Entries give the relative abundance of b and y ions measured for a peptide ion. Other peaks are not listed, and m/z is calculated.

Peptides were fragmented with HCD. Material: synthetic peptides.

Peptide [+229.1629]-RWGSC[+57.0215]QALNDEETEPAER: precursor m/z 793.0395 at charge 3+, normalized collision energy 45
[175.1190,94] [y1];[193.6393,5] [b1++];[236.6293,2] [y4++];[304.1616,7] [y2];[358.7057,5] [b4++];[375.1987,7] [y3];[386.2713,15] [b1];[438.7210,23] [b5++];
[472.2514,100] [y4];[502.7503,48] [b6++];[538.2689,20] [b7++];[594.8109,6] [b8++];[601.2940,6] [y5];[629.3721,2] [b3];[651.8323,11] [b9++];[702.3417,20] [y6];
[709.3458,20] [b10++];[716.4041,7] [b4];[751.3419,3] [y13++];[773.8671,4] [b11++];[831.3843,21] [y7];[876.4348,14] [b5];[960.4269,19] [y8];[1004.4933,16] [b6];
[1189.4967,8] [y10]

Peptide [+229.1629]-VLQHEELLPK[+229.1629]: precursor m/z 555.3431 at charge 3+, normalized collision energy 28
[237.1679,5] [y2++];[354.2237,11] [b4++];[376.2757,5] [y1];[418.7450,27] [b5++];[442.3227,1] [b2];[473.3285,100] [y2];[483.2663,82] [b6++];[539.8083,96] [b7++];
[547.8240,2] [y7++];[570.3813,11] [b3];[586.4125,14] [y3];[596.3504,27] [b8++];[699.4966,6] [y4];[707.4402,4] [b4];[828.5392,6] [y5];[957.5818,2] [y6]

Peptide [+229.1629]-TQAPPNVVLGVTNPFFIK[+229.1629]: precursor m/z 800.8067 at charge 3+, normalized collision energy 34
[376.2757,49] [y1];[440.7783,19] [y5++];[459.2765,7] [b2];[489.3598,40] [y2];[497.7998,2] [y6++];[530.3136,67] [b3];[627.3663,7] [b4];[636.4282,44] [y3];
[783.4966,19] [y4];[838.4620,49] [b6];[880.5494,100] [y5];[937.5305,44] [b7];[994.5923,21] [y6];[1036.5989,30] [b8];[1095.6400,21] [y7];[1149.6830,9] [b9];
[1194.7084,2] [y8];[1206.7043,9] [b10];[1251.7299,14] [y9];[1305.7728,5] [b11];[1364.8140,7] [y10];[1406.8204,2] [b12];[1520.8634,2] [b13]

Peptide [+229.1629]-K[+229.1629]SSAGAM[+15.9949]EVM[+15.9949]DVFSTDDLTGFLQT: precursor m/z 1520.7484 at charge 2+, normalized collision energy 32
[248.1241,26] [y2];[361.2082,10] [y3];[587.4281,39] [b1];[666.3457,16] [y6];[674.4601,17] [b2];[761.4922,18] [b3];[832.5293,42] [b4];[848.9362,67] [b12++];
[889.5507,15] [b5];[922.4703,63] [b13++];[960.5878,31] [b6];[1074.0237,41] [b16++];[1107.6233,17] [b7];[1131.5371,100] [b17++];[1188.0792,48] [b18++];[1197.5634,34] [y11];
[1236.6659,25] [b8];[1238.6030,45] [b19++];[1267.1138,33] [b20++];[1335.7343,37] [b9];[1340.6479,54] [b21++];[1397.1899,28] [b22++];[1461.2192,14] [b23++];[1597.7966,15] [b11];
[1696.8650,15] [b12]

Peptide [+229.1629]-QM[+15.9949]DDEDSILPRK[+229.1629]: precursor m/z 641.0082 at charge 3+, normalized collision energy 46
[315.2184,21] [y3++];[358.2288,65] [b1];[371.7605,12] [y4++];[376.2757,86] [y1];[428.3025,12] [y5++];[471.8185,100] [y6++];[505.2642,4] [b2];[529.3320,14] [y7++];
[532.3768,1] [y2];[593.8533,22] [y8++];[620.2911,4] [b3];[629.4296,24] [y3];[651.3668,15] [y9++];[708.8802,8] [y10++];[735.3181,7] [b4];[742.5137,10] [y4];
[773.3745,1] [b11++];[855.5977,4] [y5];[864.3607,3] [b5];[942.6298,15] [y6];[979.3876,7] [b6];[1057.6567,6] [y7];[1066.4197,4] [b7];[1186.6993,4] [y8];
[1301.7262,4] [y9];[1416.7532,3] [y10];[1545.7417,4] [b11]

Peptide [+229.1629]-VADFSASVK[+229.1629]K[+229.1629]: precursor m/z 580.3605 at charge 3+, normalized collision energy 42
[329.2386,66] [b1];[367.2704,9] [y2++];[376.2757,74] [y1];[400.2757,26] [b2];[416.8047,9] [y3++];[460.3207,17] [y4++];[495.8392,12] [y5++];[515.3027,100] [b3];
[539.3552,29] [y6++];[612.8895,41] [y7++];[662.3711,16] [b4];[670.4030,15] [y8++];[682.4030,8] [b9++];[705.9215,33] [y9++];[733.5336,13] [y2];[749.4031,16] [b5];
[820.4402,10] [b6];[832.6021,5] [y3];[907.4723,13] [b7];[919.6341,11] [y4];[990.6712,7] [y5];[1006.5406,7] [b8];[1077.7032,8] [y6]

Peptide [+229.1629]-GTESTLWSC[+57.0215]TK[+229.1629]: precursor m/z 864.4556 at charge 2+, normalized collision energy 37
[287.1917,21] [b1];[376.2757,58] [y1];[388.2393,23] [b2];[477.3234,36] [y2];[517.2819,51] [b3];[604.3140,37] [b4];[637.3541,43] [y3];[705.3616,89] [b5];
[724.3861,97] [y4];[818.4457,100] [b6];[910.4654,84] [y5];[1004.5250,47] [b7];[1023.5494,30] [y6];[1091.5570,23] [b8];[1124.5972,17] [y7];[1211.6292,27] [y8];
[1251.5876,11] [b9];[1340.6718,9] [y9];[1352.6354,8] [b10];[1441.7195,6] [y10]

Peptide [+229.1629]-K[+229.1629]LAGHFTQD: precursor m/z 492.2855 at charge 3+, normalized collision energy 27
[134.0448,11] [y1];[262.1034,19] [y2];[294.2177,3] [b1++];[350.7597,1] [b2++];[363.1510,10] [y3];[414.7890,6] [b4++];[483.3185,100] [b5++];[556.8527,48] [b6++];
[607.3765,49] [b7++]

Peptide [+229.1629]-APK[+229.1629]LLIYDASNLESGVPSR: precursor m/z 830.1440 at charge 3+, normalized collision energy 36
[175.1190,14] [y1];[301.2073,42] [b1];[359.2037,31] [y3];[378.2626,11] [b3++];[434.8047,42] [b4++];[458.2722,3] [y4];[491.3467,100] [b5++];[515.2936,8] [y5];
[547.8887,67] [b6++];[602.3256,39] [y6];[629.4204,22] [b7++];[686.9338,100] [b8++];[722.4524,25] [b9++];[731.3682,25] [y7];[755.5180,3] [b3];[765.9684,19] [b10++];
[822.9899,31] [b11++];[844.4523,14] [y8];[868.6021,6] [b4];[879.5319,14] [b12++];[944.0532,14] [b13++];[958.4952,14] [y9];[981.6861,8] [b5];[987.5692,6] [b14++];
[1016.0800,8] [b15++];[1045.5272,25] [y10];[1065.6141,6] [b16++];[1094.6124,42] [y18++];[1116.5643,56] [y11];[1157.6566,6] [b18++];[1231.5913,31] [y12];[1372.8605,3] [b8];
[1394.6547,42] [y13];[1507.7388,19] [y14];[1620.8228,8] [y15];[1733.9069,3] [y16]

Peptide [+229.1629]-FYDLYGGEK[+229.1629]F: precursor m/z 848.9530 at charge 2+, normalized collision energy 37
[377.2386,30] [b1];[523.3442,23] [y2];[540.3019,13] [b2];[652.3867,6] [y3];[655.3289,100] [b3];[709.4082,12] [y4];[766.4297,45] [y5];[768.4130,28] [b4];
[929.4930,27] [y6];[931.4763,19] [b5];[988.4977,9] [b6];[1042.5770,34] [y7];[1045.5192,8] [b7];[1157.6040,14] [y8];[1174.5618,14] [b8];[1320.6674,15] [y9]

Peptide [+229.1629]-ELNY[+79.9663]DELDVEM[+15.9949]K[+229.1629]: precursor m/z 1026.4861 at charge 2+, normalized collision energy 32
[359.2128,100] [b1];[376.2757,67] [y1];[472.2969,50] [b2];[523.3112,24] [y2];[586.3398,33] [b3];[652.3537,21] [y3];[751.4221,46] [y4];[829.3694,18] [b4];
[847.3833,5] [y11++];[866.4491,12] [y5];[944.3964,78] [b5];[979.5331,10] [y6];[1073.4390,34] [b6];[1108.5757,26] [y7];[1186.5231,24] [b7];[1223.6027,7] [y8];
[1301.5500,73] [b8];[1400.6184,24] [b9];[1529.6610,26] [b10];[1580.6753,10] [y10];[1693.7593,9] [y11]

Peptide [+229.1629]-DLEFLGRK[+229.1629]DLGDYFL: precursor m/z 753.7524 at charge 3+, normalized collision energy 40
[132.1019,16] [y1];[279.1703,27] [y2];[345.1971,82] [b1];[458.2812,31] [b2];[530.8030,11] [b7++];[587.3238,100] [b3];[734.3922,64] [b4];[766.9455,13] [b9++];
[836.9666,4] [y12++];[847.4763,20] [b5];[901.4879,40] [y13++];[904.4977,9] [b6];[909.5117,40] [b12++];[958.0300,7] [y14++];[1060.5989,4] [b7]

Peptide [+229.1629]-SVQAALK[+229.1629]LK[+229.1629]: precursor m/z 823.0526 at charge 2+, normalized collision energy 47
[317.2022,100] [b1];[376.2757,40] [y1];[416.2707,50] [b2];[489.3598,22] [y2];[544.3292,76] [b3];[615.3663,53] [b4];[686.4034,51] [b5];[799.4875,16] [b6];
[846.6177,11] [y3];[959.7018,7] [y4];[1030.7389,3] [y5];[1156.7454,4] [b7]

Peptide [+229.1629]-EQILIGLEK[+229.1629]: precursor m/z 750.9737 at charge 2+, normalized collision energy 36
[359.2128,41] [b1];[376.2757,45] [y1];[487.2714,68] [b2];[505.3183,25] [y2];[600.3555,67] [b3];[618.4024,15] [y3];[675.4238,100] [y4];[713.4395,95] [b4];
[788.5079,52] [y5];[826.5236,56] [b5];[883.5450,22] [b6];[901.5920,51] [y6];[996.6291,14] [b7];[1014.6760,18] [y7];[1125.6716,18] [b8];[1142.7346,17] [y8]